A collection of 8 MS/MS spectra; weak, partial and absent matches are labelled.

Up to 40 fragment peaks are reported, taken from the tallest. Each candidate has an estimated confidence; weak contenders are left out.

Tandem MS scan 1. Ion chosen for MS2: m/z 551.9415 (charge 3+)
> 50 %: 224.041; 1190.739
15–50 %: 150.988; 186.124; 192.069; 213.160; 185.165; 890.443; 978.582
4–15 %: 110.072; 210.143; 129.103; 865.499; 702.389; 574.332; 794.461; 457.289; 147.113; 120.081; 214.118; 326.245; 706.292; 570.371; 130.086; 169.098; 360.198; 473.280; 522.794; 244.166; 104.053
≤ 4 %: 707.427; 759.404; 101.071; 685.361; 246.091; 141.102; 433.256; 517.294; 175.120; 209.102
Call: TSHDHQFVQTIANR
Probability: 90%
Mods: none
Intensity explained: 13%
Bond coverage: 6 of 13
Annotated peaks: 175.120 y1; 360.198 y3; 473.280 y4; 574.332 y5; 702.389 y6; 706.292 b6; 685.361 y6-NH3; 101.071 Imm-Q; 110.072 Imm-H; 120.081 Imm-F

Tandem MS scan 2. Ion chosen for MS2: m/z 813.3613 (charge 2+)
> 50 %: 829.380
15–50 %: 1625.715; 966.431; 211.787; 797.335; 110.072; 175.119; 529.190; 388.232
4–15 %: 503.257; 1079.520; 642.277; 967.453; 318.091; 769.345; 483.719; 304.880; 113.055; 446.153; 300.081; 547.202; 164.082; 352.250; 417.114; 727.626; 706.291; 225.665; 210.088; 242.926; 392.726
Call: N[Deamidated]SDQTIHPNDDVNR
Probability: 98%
Mods: deamidation on N1
Intensity explained: 77%
Bond coverage: 8 of 13
Annotated peaks: 175.119 y1; 388.232 y3; 503.257 y4; 829.380 y7; 966.431 y8; 483.719 y8++; 1079.520 y9; 318.091 b3; 446.153 b4; 547.202 b5; 797.335 b7; 300.081 b3-H2O; 529.190 b5-H2O; 642.277 b6-H2O; 769.345 a7; 1625.715 prec; 110.072 Imm-H

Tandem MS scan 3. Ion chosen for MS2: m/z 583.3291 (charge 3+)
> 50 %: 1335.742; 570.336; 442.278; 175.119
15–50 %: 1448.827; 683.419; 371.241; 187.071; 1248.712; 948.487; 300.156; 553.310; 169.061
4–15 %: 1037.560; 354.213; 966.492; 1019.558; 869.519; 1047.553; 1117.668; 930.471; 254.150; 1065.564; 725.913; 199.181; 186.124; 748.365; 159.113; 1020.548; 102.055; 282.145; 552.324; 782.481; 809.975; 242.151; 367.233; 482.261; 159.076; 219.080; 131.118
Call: no confident match

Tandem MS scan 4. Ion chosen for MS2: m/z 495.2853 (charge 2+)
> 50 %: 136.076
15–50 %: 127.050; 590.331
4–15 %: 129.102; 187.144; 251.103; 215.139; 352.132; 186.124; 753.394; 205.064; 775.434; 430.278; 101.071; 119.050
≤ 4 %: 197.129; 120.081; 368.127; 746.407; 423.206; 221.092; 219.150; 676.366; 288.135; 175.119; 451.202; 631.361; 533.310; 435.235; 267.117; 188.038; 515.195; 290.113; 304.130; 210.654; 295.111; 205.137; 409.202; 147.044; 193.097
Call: TIVTSE[Methyl]IGR
Probability: 30%
Next best: other 70%
Annotated peaks: 175.119 y1; 676.366 y6; 775.434 y7; 215.139 b2; 197.129 b2-H2O; 187.144 a2

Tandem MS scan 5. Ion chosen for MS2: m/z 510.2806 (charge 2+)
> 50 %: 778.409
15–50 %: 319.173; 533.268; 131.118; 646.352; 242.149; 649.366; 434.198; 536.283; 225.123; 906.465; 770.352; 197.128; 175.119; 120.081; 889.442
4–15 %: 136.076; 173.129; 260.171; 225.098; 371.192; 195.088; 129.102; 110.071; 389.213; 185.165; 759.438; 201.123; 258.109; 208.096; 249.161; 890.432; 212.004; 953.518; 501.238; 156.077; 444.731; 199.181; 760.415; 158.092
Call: IQELFE[Methyl]AR
Probability: 60%
Next best: other 40%
Annotated peaks: 175.119 y1; 389.213 y3; 536.283 y4; 649.366 y5; 778.409 y6; 906.465 y7; 242.149 b2; 371.192 b3; 158.092 y1-NH3; 889.442 y7-NH3; 444.731 y7-H2O++; 225.123 b2-NH3; 258.109 int QE; 120.081 Imm-F

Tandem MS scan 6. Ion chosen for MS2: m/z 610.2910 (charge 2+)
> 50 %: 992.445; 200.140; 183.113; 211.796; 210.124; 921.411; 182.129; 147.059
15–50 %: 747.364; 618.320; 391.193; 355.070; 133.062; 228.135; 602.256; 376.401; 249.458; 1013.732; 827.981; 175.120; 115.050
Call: no reliable match

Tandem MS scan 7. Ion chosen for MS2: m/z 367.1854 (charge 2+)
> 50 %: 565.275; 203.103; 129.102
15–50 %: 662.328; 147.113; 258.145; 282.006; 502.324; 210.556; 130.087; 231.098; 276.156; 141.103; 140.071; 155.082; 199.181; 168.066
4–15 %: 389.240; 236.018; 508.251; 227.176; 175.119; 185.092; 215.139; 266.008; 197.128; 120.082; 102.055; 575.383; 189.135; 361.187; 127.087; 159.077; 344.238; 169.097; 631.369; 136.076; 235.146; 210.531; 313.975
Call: not identified

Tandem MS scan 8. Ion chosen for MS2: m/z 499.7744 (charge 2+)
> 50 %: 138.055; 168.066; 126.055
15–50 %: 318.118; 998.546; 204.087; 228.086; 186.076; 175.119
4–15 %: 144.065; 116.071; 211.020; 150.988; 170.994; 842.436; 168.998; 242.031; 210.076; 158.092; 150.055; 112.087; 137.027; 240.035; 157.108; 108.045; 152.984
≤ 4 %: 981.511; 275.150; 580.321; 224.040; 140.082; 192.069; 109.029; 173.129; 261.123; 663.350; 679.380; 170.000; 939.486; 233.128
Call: RYIFTE[Methyl]R
Probability: 40%
Next best: other 60%
Annotated peaks: 175.119 y1; 679.380 y5; 842.436 y6; 580.321 b4; 157.108 y1-H2O; 158.092 y1-NH3; 663.350 b5-H2O; 998.546 prec; 112.087 Imm-R-NH3

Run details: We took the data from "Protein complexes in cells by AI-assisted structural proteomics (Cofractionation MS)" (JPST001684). The sample was sourced from Bacillus subtilis subsp. subtilis str. 168. The study maps protein–protein interactions in Bacillus subtilis by combining in-cell crosslinking MS, co-fractionation MS and AlphaFold-Multimer structure prediction. In this co-fractionation dataset, lysates of cells crosslinked in vivo with DSSO and of untreated cells (three replicates each) were separated by size exclusion chromatography and fractions analysed by label-free LC-MS/MS to compare co-elution profiles. The peptides come from proteins digested with trypsin. Instrument for these spectra: Q Exactive.